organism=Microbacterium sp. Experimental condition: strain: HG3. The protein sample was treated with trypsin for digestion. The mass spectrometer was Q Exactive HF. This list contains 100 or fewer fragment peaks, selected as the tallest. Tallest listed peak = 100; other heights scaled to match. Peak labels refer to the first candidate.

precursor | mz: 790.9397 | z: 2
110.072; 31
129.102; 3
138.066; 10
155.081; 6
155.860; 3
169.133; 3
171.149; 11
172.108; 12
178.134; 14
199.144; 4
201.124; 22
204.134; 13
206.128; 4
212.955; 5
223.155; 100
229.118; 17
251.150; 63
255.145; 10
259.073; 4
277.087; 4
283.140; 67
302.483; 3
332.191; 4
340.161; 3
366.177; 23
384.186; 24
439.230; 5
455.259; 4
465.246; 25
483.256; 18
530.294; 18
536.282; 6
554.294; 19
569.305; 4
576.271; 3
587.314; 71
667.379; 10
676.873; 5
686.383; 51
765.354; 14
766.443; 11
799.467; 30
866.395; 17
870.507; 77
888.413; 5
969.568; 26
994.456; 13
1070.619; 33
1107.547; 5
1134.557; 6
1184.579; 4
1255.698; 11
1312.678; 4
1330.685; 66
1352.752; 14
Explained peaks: y2 +GK at 204.13 | y4 +GA at 332.19 | y6 +PT at 530.29 | y7 +G at 587.31 | y8 +V at 686.38 | y9 +I at 799.47 | y10 +A at 870.51 | y11 +V at 969.57 | y12 +T at 1070.62 | y14 +GQ at 1255.70 | y15 +P at 1352.75 | y15^2 at 676.87 | b2 +VE at 229.12 | y1-H2O at 129.10 | y7-H2O at 569.31 | a2 at 201.12 | internal-PGQ at 283.14 | internal-PGQT at 384.19 | internal-PGQTV at 483.26 | internal-PGQTVA at 554.29
First choice: VEPGQTVAIVGPTGAGK
ID confidence: almost certain
Calculated mass: 1579.8570 Da; Mass error: +5.0 ppm; Matched intensity: 51%; Cleavages seen: 11 of 16; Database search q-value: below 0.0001
Apparently also in the isolation window: VVEM[Oxidation]LQTGEFQER (2+, m/z 791.38): b2 at 199.14 | y6 at 765.35 | y7 at 866.40 | y8 at 994.46 | y9 at 1107.55